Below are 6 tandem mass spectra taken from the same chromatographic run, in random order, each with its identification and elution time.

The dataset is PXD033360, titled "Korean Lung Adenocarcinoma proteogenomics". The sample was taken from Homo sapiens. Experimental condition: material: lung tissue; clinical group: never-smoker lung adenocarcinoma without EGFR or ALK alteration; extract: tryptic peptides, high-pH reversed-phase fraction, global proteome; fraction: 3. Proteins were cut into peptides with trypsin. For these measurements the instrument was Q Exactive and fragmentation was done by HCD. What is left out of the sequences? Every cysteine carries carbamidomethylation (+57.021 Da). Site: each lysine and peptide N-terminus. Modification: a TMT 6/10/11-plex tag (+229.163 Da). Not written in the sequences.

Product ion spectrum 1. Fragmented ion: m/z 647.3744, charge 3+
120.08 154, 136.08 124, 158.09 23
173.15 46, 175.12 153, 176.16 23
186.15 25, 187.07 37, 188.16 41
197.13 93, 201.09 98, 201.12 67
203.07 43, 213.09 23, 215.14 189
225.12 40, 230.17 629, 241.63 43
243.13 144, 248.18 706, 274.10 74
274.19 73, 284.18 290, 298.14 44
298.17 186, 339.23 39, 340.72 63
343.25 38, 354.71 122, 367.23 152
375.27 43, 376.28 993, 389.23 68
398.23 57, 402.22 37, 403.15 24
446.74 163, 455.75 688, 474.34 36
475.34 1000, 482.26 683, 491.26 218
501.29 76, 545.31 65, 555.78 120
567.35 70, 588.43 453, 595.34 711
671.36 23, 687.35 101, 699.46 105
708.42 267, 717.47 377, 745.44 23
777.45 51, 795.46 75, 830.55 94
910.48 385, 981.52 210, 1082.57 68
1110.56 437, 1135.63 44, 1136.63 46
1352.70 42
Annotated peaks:
int(DA): 187.07
int(AE): 201.09
int(IS): 201.12
int(SD): 203.07
int(EI-CO): 215.14
int(EI-H2O): 225.12
intact tag: 230.17
b2++: 241.63
int(EI): 243.13
int(SDA): 274.10
b3++: 298.17
a1: 339.23
b4++: 354.71
b1: 367.23
y1: 376.28
b5-H2O++: 389.23
b5++: 398.23
int(SDAE): 403.15
b6-H2O++: 446.74
b6++: 455.75
y2: 475.34
b2: 482.26
b7++: 491.26
b8++: 555.78
a3: 567.35
y3: 588.43
b3: 595.34
y4-H2O: 699.46
b4: 708.42
y4: 717.47
b5-H2O: 777.45
b5: 795.46
y5: 830.55
b6: 910.48
b7: 981.52
a8: 1082.57
b8: 1110.56
b10: 1352.70
First choice: HDIISDAEIEIVK 0.99
Eluted at 148.5 min

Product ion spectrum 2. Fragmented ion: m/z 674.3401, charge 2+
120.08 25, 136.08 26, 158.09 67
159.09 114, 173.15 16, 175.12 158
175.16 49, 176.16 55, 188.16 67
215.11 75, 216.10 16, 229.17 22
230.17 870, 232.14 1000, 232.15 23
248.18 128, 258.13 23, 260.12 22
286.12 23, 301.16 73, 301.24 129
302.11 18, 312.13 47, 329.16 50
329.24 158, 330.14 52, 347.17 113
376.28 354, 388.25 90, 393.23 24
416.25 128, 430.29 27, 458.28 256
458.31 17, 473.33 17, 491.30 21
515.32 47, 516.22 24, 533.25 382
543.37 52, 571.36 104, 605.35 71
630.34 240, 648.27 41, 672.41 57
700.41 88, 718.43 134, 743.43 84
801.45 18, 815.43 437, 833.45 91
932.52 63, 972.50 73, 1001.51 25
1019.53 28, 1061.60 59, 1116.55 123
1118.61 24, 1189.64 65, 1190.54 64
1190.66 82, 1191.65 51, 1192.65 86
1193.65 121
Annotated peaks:
y1-NH3: 158.09
W immonium: 159.09
y1: 175.12
y2-NH3: 215.11
intact tag: 230.17
y2: 232.14
a1: 301.24
int(DW): 302.11
y3-H2O: 329.16
b1: 329.24
y3-NH3: 330.14
y3: 347.17
a2: 430.29
b2: 458.28
y4-NH3: 516.22
y4: 533.25
a3: 543.37
b3: 571.36
y5: 648.27
a4: 672.41
b4: 700.41
b5: 815.43
b6: 1001.51
b7: 1116.55
First choice: VELEDWN(deam)GR 0.99
Eluted at 139.4 min

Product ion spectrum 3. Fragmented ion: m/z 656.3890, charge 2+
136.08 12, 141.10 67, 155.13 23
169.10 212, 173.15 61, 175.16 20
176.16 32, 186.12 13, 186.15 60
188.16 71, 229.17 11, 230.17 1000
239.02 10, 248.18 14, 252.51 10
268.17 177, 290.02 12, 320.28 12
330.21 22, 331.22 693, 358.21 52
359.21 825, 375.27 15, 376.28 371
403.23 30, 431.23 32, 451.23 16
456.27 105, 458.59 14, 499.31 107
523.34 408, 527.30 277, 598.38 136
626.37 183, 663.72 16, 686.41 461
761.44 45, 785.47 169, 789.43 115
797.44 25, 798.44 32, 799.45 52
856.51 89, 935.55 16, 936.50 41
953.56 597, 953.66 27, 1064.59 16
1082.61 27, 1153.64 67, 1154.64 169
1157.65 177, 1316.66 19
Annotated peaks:
Y immonium: 136.08
int(PA-CO): 141.10
int(PA): 169.10
intact tag: 230.17
int(PAV): 268.17
a1: 331.22
b1: 359.21
y1: 376.28
int(PAVY): 431.23
b2: 456.27
a3: 499.31
y2: 523.34
b3: 527.30
a4: 598.38
b4: 626.37
y3: 686.41
a5: 761.44
y4: 785.47
b5: 789.43
y5: 856.51
b6: 936.50
y6: 953.56
First choice: EPAVYFK 0.99
Eluted at 131.1 min

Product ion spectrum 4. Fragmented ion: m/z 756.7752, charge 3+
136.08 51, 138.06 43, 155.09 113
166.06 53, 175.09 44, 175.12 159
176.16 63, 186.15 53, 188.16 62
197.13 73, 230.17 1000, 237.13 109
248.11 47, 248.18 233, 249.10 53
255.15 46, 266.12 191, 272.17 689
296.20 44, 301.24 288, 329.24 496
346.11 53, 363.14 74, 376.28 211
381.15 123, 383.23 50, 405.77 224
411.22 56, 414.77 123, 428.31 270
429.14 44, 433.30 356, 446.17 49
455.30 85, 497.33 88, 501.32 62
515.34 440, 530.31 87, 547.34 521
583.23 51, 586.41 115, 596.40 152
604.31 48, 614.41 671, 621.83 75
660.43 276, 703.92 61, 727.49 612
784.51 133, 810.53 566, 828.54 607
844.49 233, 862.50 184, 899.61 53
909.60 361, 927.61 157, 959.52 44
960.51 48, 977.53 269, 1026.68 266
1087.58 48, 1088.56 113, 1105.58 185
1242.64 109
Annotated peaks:
intact tag: 230.17
int(VH): 237.13
int(HQ): 266.12
a1: 301.24
b1: 329.24
y1: 376.28
int(HQD): 381.15
b2: 428.31
y2: 433.30
int(QDW(ox)): 446.17
b3-H2O: 497.33
b3: 515.34
y3-NH3: 530.31
y3: 547.34
int(HQDW(ox)): 583.23
a4: 586.41
b4-H2O: 596.40
b4: 614.41
y8++: 621.83
y4: 660.43
b11++: 703.92
b5: 727.49
b6-H2O: 810.53
b6: 828.54
y5: 862.50
a7: 899.61
b7-H2O: 909.60
b7: 927.61
y6-H2O: 959.52
y6-NH3: 960.51
y6: 977.53
b8: 1026.68
y7-H2O: 1087.58
y7-NH3: 1088.56
y7: 1105.58
y8: 1242.64
First choice: VVSVLTVVHQDW(ox)LNGK 0.90
Eluted at 156.9 min

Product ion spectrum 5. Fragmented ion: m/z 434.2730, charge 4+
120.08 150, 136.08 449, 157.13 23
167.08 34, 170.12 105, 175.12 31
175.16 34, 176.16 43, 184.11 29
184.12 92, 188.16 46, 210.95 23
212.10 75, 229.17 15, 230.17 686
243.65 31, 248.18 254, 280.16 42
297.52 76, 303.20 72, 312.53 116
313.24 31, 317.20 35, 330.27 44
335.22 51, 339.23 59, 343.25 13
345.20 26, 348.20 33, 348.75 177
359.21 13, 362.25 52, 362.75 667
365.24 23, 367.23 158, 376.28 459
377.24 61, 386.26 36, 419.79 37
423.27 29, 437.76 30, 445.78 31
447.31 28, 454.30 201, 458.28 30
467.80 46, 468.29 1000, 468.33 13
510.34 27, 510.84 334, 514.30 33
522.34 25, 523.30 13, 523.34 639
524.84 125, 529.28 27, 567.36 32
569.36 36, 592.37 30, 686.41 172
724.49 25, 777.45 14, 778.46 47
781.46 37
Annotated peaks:
F immonium: 120.08
Y immonium: 136.08
int(PN-CO): 184.11
b1++: 184.12
int(PN): 212.10
intact tag: 230.17
b4+++: 312.53
a1: 339.23
b2++: 362.75
b1: 367.23
y1: 376.28
b4++: 468.29
y2: 523.34
b5++: 524.84
int(KPN): 569.36
y3: 686.41
b2: 724.49
First choice: HKPNIYFK 0.99
Eluted at 102.7 min

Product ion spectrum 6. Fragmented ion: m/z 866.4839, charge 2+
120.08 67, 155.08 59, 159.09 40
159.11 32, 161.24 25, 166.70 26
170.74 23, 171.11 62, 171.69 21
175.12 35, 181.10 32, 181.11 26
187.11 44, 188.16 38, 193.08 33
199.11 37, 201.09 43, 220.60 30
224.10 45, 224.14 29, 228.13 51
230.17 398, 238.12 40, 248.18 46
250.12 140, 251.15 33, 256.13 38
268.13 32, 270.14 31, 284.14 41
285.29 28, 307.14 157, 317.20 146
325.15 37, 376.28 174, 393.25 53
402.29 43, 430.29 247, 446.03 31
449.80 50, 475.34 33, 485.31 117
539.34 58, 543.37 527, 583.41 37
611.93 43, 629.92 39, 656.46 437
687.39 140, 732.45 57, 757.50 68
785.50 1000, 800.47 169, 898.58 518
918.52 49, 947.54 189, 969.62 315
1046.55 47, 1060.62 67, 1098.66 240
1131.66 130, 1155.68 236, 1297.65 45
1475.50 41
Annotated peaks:
int(GP): 155.08
int(SV-CO): 159.11
int(PT-CO): 171.11
int(PT-H2O): 181.10
int(SV): 187.11
y2: 193.08
int(PT): 199.11
int(AE): 201.09
intact tag: 230.17
int(GPT-H2O): 238.12
int(GPT): 256.13
b1: 317.20
a2: 402.29
b2: 430.29
b3: 543.37
b4: 656.46
a5: 757.50
b5: 785.50
b6: 898.58
b7: 969.62
b8: 1098.66
b9: 1155.68
First choice: SILLELAEGPTSVSS 0.99
Eluted at 178.2 min